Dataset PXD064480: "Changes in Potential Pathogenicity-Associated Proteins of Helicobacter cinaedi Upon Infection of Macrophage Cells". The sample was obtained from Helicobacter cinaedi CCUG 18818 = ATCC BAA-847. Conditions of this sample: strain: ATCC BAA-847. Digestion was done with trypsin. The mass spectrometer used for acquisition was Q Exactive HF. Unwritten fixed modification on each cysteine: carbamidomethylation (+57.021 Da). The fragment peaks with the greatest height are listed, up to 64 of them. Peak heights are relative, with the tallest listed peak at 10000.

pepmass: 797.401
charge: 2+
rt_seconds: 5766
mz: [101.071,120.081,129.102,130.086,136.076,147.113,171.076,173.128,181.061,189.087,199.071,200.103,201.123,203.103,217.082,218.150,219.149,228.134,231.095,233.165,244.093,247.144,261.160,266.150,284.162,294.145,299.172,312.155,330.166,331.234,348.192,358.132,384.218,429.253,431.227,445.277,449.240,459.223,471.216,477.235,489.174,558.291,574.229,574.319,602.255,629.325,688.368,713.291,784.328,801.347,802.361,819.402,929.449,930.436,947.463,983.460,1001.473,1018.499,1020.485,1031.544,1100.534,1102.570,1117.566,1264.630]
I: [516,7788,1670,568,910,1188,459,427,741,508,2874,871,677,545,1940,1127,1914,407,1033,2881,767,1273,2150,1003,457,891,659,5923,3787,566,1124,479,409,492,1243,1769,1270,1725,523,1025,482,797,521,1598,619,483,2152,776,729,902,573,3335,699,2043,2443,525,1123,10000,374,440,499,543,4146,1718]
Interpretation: ESLFVAQMNENLAK, probability 99%
Modified residues: none | Monoisotopic mass: 1592.7868 Da | Backbone bonds with an ion: 12 of 13 | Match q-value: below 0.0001 | Source protein: Phenylalanine--tRNA ligase alpha subunit (pheS, A0AAI8MMT2) | Position in protein: 73-86 | Organism: Helicobacter cinaedi | Neutral mass: 1592.787 Da | Order not shown by the fragments: E1-S2
Peak labels: 101.071 = immonium Q, 120.081 = immonium F, 129.102 = y1-H2O+, 130.086 = y1-NH3+, 147.113 = y1+, 189.087 = a2+, 199.071 = b2-H2O+, 200.103 = internal-AQ, 201.123 = y2-NH3+, 217.082 = b2+, 218.150 = y2+, 219.149 = internal-FV-CO, 228.134 = internal-NL, 233.165 = internal-LF-CO, 244.093 = internal-NE, 247.144 = internal-FV, 261.160 = internal-LF, 299.172 = internal-VAQ, 312.155 = b3-H2O+, 330.166 = b3+, 331.234 = y3+, 348.192 = internal-SLF, 445.277 = y4+, 449.240 = a4+, 459.223 = b4-H2O+, 477.235 = b4+, 489.174 = internal-MNEN, 558.291 = b5-H2O+, 574.319 = y5+, 629.325 = b6-H2O+, 688.368 = y6+, 819.402 = y7+, 929.449 = y8-H2O+, 930.436 = y8-NH3+, 947.463 = y8+, 1001.473 = y9-NH3+, 1018.499 = y9+, 1020.485 = b9+, 1100.534 = y10-NH3+, 1117.566 = y10+, 1264.630 = y11+